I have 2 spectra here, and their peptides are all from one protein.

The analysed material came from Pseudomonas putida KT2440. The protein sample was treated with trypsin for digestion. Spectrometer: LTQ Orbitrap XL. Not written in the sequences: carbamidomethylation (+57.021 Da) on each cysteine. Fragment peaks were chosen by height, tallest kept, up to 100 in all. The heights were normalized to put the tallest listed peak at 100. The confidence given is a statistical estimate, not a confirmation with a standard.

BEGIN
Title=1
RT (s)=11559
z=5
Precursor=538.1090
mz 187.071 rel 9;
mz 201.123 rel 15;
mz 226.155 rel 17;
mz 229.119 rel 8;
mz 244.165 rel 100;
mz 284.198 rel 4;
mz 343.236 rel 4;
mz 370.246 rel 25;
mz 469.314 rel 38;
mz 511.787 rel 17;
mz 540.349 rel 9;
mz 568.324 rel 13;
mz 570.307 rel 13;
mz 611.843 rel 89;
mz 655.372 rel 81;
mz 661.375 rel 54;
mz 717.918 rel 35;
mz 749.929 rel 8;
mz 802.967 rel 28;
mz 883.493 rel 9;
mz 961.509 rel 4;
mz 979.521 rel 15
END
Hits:
- KQIVADLDAQGLLVSIDDHALKVPK, probability 99%
Fragment assignments: 244.165 is y2 | 343.236 is y3 | 511.787 is y9^2+ | 568.324 is y10^2+ | 611.843 is y11^2+ | 661.375 is y12^2+ | 717.918 is y13^2+ | 802.967 is y15^2+ | 370.246 is b3 | 469.314 is b4 | 540.349 is b5 | 655.372 is b6 | 883.493 is b8 | 570.307 is b11^2+ | 284.198 is y5-17^2+ | 226.155 is b4-18^2+ | 187.071 is int(AD) | 201.123 is int(SI) | 229.119 is int(DL)

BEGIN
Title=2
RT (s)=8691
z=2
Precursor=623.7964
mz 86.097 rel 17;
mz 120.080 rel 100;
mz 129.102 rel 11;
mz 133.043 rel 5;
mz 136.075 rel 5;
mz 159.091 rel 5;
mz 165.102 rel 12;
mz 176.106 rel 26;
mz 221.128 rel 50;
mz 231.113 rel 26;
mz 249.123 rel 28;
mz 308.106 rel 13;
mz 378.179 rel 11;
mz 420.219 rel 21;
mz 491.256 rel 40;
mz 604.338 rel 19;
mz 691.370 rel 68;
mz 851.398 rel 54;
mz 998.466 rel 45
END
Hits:
- FTFCSLASTGR, probability 99%
Fragment assignments: 420.219 is y4 | 491.256 is y5 | 604.338 is y6 | 691.370 is y7 | 851.398 is y8 | 998.466 is y9 | 249.123 is b2 | 231.113 is b2-18 | 378.179 is b3-18 | 221.128 is a2 | 308.106 is int(FC) | 86.097 is L/I immonium | 120.080 is F immonium | 133.043 is C(cam) immonium

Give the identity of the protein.
Valine--tRNA ligase (valS, Q88P76).

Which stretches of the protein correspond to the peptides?
KQIVADLDAQGLLVSIDDHALKVPK (339-363), FTFCSLASTGR (613-623).

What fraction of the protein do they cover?
36 of 948 residues; coverage 4%.